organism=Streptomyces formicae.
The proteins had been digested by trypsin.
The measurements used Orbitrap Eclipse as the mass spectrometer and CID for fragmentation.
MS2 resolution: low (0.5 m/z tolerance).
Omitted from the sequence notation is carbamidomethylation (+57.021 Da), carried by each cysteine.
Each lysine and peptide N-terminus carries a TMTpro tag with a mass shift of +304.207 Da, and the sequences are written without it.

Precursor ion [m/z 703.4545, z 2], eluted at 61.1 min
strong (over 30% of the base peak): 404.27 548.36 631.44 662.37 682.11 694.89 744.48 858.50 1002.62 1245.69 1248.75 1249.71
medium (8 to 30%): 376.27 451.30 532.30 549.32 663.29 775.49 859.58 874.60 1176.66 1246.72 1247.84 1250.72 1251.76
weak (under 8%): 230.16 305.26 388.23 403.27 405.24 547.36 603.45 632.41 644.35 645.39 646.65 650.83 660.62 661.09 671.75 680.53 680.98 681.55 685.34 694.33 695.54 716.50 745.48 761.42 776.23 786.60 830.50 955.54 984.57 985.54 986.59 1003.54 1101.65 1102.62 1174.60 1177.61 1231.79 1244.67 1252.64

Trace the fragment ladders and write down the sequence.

The neutral mass of the precursor (m/z 703.4545, 2+) is 1404.894 Da.

The y ladder begins at 19.018 (water plus a proton) and is read from the C-terminus:
y1 451.30: +432.28 = K(+304.21)
y2 548.36: +97.06 = P
y3 662.37: +114.01 = N
y4 775.49: +113.12 = L/I
y5 874.60: +99.11 = V
y6 1002.62: +128.02 = Q
Mass difference, last y ion to MH+: 403.28 = V with the terminal +304.21

b series (read from the N-terminus; start 1.007, a proton):
b1 404.27: +403.26 = V with the terminal +304.21
b2 532.30: +128.03 = Q
b3 631.44: +99.14 = V
b4 744.48: +113.04 = L/I
b5 858.50: +114.02 = N
b6 955.54: +97.04 = P
Interval from the last b ion to the full peptide (MH+ less H2O): 432.35 = K(+304.21)

The matched peptide is VQVINPK, calculated mass 1404.895 Da. Telling L from I takes more than these masses.

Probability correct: 99%
Peak assignments: 376.27 = a1, 388.23 = y4(2+), 404.27 = b1, 405.24 = b1 isotope, 451.30 = y1, 532.30 = b2, 548.36 = y2, 549.32 = y2 isotope, 603.45 = a3, 631.44 = b3, 632.41 = b3 isotope, 644.35 = y3-18, 662.37 = y3, 663.29 = y3 isotope, 694.89 = p-18(2+), 716.50 = a4, 744.48 = b4, 745.48 = b4 isotope, 775.49 = y4, 830.50 = a5, 858.50 = b5, 859.58 = b5 isotope, 874.60 = y5, 955.54 = b6, 984.57 = y6-18, 985.54 = y6-17, 986.59 = y6-17 isotope, 1002.62 = y6, 1003.54 = y6 isotope